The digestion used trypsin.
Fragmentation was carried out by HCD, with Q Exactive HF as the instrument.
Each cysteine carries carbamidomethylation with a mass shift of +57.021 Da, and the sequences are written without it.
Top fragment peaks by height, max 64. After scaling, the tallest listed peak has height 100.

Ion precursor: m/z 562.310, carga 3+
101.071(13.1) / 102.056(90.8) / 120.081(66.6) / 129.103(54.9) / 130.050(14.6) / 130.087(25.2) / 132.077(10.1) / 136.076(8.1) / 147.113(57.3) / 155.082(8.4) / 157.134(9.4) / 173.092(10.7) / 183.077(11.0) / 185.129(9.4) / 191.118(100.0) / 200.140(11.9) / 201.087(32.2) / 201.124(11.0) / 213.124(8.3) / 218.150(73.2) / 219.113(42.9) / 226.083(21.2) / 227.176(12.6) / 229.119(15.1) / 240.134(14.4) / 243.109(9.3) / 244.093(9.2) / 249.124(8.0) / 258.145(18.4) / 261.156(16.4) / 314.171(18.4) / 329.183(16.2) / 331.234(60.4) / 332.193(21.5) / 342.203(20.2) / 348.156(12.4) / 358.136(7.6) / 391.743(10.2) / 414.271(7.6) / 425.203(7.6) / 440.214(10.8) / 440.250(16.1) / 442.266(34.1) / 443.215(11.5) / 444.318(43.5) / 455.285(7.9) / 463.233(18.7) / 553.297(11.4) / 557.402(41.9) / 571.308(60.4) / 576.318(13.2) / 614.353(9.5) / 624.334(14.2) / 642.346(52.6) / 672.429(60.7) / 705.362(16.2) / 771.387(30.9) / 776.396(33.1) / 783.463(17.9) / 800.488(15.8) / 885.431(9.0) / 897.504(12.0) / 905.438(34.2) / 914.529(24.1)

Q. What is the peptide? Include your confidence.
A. KEALEAENQDLLLAK [99%]

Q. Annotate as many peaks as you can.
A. imm Q at 101.071, imm E at 102.056, y1-H2O at 129.103, y1-NH3 at 130.087, y1 at 147.113, int AL-CO at 157.134, int EA-CO at 173.092, int EA-H2O at 183.077, int AL at 185.129, y2-H2O at 200.140, int EA at 201.087, y2-NH3 at 201.124, b4-NH3^2 at 213.124, y2 at 218.150, int EN-H2O at 226.083, int LL at 227.176, int DL at 229.119, b2-H2O at 240.134, int NQ at 243.109, int EN at 244.093, b2 at 258.145, int EAL at 314.171, b3 at 329.183, y3 at 331.234, int DLL at 342.203, int NQD at 358.136, y7-H2O^2 at 391.743, a4 at 414.271, b4 at 442.266, b8^2 at 443.215, y4 at 444.318, int DLLL at 455.285, b5-H2O at 553.297, y5 at 557.402, b5 at 571.308, a6 at 614.353, b6-H2O at 624.334, b6 at 642.346, y6 at 672.429, b7 at 771.387, y7-NH3 at 783.463, y7 at 800.488, b8 at 885.431, y8-NH3 at 897.504, y8 at 914.529